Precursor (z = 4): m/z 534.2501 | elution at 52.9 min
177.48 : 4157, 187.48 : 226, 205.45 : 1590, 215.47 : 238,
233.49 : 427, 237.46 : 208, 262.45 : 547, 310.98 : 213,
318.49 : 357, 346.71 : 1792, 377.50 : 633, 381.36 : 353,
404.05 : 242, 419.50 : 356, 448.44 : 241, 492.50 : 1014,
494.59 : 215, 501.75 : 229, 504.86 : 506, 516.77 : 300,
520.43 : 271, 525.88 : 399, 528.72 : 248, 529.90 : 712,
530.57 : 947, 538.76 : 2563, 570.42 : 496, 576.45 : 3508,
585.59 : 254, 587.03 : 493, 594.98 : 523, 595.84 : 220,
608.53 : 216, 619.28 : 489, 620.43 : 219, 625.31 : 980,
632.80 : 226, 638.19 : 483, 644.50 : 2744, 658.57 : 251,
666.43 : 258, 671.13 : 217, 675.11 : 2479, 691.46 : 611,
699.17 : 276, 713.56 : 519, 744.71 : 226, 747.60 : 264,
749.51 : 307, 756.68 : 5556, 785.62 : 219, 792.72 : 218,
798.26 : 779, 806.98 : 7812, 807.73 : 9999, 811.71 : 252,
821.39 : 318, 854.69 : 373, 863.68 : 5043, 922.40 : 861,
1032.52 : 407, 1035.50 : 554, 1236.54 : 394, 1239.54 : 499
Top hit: GFGFITYC[Carbamidomethyl]RPEDAKDAMR (99%)
Precursor mass error: -2.8 ppm | Share of listed intensity explained: 45% | Backbone bonds with an ion: 10 of 17 | Protein: Cold-inducible RNA-binding protein-like (LOC110081132, A0A6J0U042) | Protein's organism: Pogona vitticeps | Residues the ladder does not order: G1-F2, R9-D12, A13-K14, A16-R18
Fragment annotation: 806.98 y13++ | 756.68 y12++ | 863.68 y14++ | 177.48 a2 | 675.11 y11++ | 205.45 b2 | 492.50 y4 | 625.31 y15+++ | 377.50 y3 | 691.46 y6 | 262.45 b3 | 594.98 y10++

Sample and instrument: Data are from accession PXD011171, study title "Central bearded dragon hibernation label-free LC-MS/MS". The sample under study is from Pogona vitticeps. The study profiles transcriptome and proteome changes across the hibernation season in a reptile, the central bearded dragon. Brain, heart and skeletal muscle were taken from three male animals per time point; proteomics compared late hibernation with 2 months post-arousal using label-free quantification. Cleavage enzyme: trypsin. Acquisition instrument: Orbitrap Fusion Lumos. Fragment masses are of low resolution, good to about 0.5 m/z.